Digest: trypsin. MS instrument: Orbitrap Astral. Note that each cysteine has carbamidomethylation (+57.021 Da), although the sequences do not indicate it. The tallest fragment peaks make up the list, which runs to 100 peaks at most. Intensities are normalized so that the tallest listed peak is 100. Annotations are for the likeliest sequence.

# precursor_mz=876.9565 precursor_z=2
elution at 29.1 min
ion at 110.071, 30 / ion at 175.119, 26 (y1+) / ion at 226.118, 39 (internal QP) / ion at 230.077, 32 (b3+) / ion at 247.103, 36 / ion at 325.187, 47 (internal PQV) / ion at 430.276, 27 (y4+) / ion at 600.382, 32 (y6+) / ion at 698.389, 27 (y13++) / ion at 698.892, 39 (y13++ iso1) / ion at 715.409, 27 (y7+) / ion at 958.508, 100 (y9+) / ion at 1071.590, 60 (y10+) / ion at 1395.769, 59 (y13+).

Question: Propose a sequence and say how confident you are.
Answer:
1. GGDQPQVLGWDAVGVVR, 0.99

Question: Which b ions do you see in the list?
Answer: b3.

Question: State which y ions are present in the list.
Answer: y1, y4, y6, y7, y9, y10 and y13.